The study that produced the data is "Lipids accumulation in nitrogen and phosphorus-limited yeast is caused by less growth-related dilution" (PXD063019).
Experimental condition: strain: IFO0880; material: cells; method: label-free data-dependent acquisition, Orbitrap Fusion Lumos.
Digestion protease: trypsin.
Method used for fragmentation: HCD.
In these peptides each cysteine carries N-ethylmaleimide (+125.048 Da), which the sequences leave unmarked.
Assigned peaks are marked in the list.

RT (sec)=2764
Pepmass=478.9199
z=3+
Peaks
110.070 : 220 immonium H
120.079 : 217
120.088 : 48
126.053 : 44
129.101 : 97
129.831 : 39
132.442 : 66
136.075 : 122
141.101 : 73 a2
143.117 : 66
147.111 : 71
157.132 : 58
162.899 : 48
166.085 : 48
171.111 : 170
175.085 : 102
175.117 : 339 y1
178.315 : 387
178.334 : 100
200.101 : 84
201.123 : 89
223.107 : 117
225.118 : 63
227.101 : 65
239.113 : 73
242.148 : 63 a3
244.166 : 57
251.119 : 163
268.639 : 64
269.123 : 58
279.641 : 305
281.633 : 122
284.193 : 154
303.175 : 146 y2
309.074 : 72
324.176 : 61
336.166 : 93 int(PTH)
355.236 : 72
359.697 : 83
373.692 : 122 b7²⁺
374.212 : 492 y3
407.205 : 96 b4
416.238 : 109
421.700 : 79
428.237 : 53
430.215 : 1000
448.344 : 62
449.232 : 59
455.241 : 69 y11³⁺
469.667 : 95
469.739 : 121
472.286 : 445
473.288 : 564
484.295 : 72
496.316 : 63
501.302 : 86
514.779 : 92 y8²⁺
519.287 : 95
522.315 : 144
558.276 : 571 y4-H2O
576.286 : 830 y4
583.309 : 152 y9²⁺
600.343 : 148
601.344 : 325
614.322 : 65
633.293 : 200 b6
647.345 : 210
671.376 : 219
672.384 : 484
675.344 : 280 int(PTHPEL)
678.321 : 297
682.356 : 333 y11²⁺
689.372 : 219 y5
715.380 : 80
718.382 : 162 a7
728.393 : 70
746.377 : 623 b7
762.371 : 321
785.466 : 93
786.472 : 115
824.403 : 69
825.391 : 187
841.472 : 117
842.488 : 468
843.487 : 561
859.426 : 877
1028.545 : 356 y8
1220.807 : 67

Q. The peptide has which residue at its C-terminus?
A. Residue: arginine (R).

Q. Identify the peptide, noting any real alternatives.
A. APTHPELLW[Oxidation]AQR
ID confidence: fairly high, 90%
Alternatives: nothing close